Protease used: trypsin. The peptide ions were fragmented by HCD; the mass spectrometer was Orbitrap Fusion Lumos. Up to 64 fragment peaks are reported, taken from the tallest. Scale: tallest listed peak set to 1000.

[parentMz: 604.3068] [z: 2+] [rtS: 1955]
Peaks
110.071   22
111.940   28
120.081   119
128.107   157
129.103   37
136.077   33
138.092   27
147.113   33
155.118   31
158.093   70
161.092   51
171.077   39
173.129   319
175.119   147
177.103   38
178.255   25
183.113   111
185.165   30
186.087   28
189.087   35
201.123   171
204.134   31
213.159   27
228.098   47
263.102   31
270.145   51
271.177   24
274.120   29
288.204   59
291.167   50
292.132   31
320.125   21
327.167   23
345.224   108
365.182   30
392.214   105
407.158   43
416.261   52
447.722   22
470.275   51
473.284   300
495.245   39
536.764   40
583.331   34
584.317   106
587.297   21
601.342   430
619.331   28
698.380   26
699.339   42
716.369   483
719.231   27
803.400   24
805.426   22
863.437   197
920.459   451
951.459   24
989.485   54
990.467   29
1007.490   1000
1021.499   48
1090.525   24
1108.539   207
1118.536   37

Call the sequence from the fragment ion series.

Precursor m/z 604.3068, charge 2+, neutral mass 1206.599 Da.

y ladder (C-terminus first), start = water + proton (19.018):
y1 175.119: +156.101 = R
y2 288.204: +113.085 = L/I
y3 345.224: +57.020 = G
y4 416.261: +71.037 = A
y5 473.284: +57.023 = G
y6 601.342: +128.058 = Q
y7 716.369: +115.027 = D
y8 863.437: +147.068 = F
y9 920.459: +57.022 = G
y10 1007.490: +87.031 = S
y11 1108.539: +101.049 = T
From the last y ion to the whole peptide (MH+): 99.07 = V

The matched peptide is VTSGFDQGAGIR, calculated mass 1206.599 Da. The masses do not tell L from I, so that choice is not read from the ladders.

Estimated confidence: firm
Assignments:
* 175.119 = y1
* 288.204 = y2
* 345.224 = y3
* 416.261 = y4
* 473.284 = y5
* 601.342 = y6
* 716.369 = y7
* 863.437 = y8
* 920.459 = y9
* 1007.490 = y10
* 1108.539 = y11
* 201.123 = b2
* 158.093 = y1-NH3
* 271.177 = y2-NH3
* 584.317 = y6-NH3
* 699.339 = y7-NH3
* 989.485 = y10-H2O
* 990.467 = y10-NH3
* 495.245 = y10-H2O++
* 1090.525 = y11-H2O
* 183.113 = b2-H2O
* 270.145 = b3-H2O
* 327.167 = b4-H2O
* 173.129 = a2
* 161.092 = int TS-CO
* 171.077 = int TS-H2O
* 186.087 = int QG
* 189.087 = int TS
* 263.102 = int FD
* 274.120 = int SGF-H2O
* 292.132 = int SGF
* 320.125 = int GFD
* 407.158 = int SGFD
* 120.081 = immonium F